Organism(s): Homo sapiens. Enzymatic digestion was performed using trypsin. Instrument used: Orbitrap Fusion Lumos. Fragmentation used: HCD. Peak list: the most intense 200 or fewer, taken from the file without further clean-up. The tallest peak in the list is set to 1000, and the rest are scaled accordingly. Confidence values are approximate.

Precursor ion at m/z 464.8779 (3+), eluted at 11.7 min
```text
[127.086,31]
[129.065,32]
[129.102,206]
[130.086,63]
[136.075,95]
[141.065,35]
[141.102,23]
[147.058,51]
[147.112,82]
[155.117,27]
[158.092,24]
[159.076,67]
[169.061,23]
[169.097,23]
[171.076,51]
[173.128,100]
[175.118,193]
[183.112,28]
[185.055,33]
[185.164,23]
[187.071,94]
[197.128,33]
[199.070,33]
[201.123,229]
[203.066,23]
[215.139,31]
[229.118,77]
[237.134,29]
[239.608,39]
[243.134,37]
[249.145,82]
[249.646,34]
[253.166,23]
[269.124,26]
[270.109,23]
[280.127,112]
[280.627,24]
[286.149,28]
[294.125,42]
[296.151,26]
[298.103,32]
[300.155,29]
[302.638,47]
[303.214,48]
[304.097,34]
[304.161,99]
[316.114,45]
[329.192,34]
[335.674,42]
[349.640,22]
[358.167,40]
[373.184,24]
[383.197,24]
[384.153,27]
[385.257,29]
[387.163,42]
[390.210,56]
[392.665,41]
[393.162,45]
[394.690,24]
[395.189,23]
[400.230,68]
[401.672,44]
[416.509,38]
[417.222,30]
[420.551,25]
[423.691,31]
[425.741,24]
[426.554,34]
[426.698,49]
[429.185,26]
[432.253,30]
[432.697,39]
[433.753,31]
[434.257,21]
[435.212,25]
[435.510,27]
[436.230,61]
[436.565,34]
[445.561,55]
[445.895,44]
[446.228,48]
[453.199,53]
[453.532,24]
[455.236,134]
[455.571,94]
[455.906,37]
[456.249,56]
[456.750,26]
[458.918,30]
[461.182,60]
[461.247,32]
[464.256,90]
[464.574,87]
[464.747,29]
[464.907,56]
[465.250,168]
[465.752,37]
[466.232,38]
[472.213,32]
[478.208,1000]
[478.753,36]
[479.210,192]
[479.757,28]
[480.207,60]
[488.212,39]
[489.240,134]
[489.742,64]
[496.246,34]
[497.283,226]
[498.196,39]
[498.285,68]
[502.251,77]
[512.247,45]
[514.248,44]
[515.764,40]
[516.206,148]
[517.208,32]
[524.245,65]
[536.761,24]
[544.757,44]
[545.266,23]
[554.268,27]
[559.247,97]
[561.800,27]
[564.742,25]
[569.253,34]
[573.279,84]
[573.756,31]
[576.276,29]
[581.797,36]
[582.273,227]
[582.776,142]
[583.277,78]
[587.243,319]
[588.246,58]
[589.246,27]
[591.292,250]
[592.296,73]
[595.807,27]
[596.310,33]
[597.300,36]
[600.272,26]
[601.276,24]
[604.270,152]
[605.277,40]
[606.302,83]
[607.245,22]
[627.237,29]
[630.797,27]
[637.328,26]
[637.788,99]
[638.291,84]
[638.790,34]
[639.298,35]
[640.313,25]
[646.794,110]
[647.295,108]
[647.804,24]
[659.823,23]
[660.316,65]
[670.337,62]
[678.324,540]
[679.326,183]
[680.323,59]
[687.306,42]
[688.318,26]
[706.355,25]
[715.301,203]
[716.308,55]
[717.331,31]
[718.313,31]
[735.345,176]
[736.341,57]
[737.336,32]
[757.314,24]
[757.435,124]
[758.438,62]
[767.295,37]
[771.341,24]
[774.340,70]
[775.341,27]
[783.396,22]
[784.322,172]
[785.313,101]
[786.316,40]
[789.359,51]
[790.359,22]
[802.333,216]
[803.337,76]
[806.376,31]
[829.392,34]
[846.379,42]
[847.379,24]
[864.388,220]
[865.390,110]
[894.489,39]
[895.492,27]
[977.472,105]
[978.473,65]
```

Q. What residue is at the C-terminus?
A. Arginine, symbol R.

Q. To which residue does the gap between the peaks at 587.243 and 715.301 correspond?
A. It works out to 128.058, which fits glutamine (Q) (residue mass 128.059).

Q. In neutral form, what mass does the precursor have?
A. 1391.612 Da, found by subtracting 1.00728 from the m/z and multiplying the difference by 3.

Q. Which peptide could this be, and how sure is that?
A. DDREAQSIC[Propionamide]ER - fairly high

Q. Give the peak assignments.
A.
y1: 175.118
y2: 304.161
y3: 478.208
y3²⁺: 239.608
y4: 591.292
y4²⁺: 296.151
y5: 678.324
y6: 806.376
b3: 387.163
b4: 516.206
b5: 587.243
b5²⁺: 294.125
b6: 715.301
b7: 802.333
b7²⁺: 401.672
y1-NH3: 158.092
y2-H2O: 286.149
y3-NH3: 461.182
y4-H2O: 573.279
y5-H2O: 660.316
y6-NH3: 789.359
y6-H2O²⁺: 394.690
b4-H2O: 498.196
b6-NH3²⁺: 349.640
b7-H2O: 784.322
b7-NH3: 785.313
b7-H2O²⁺: 392.665
a2: 203.066
a4: 488.212
a5: 559.247
a6: 687.306
a7: 774.340
int(SI-CO): 173.128
int(SI-H2O): 183.112
int(SI): 201.123
int(C[Propionamide]E): 304.097
int(DREA): 472.213
y6-H2O²⁺ iso1: 395.189
y3 iso1: 479.210
b4 iso1: 517.208
b5 iso1: 588.246
b5 iso2: 589.246
y4 iso1: 592.296
y5 iso1: 679.326
y5 iso2: 680.323
b6 iso1: 716.308
a7 iso1: 775.341
b7-NH3 iso1: 786.316
y6-NH3 iso1: 790.359
b7 iso1: 803.337

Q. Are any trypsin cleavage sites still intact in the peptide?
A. Yes; the enzyme missed 1, after R3.

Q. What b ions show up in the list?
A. b3, b4, b5, b6 and b7.

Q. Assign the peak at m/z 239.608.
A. m/z 239.608: y3²⁺, the last 3 residues (CER), charge 2+.

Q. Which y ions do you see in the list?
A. y1, y2, y3, y4, y5 and y6.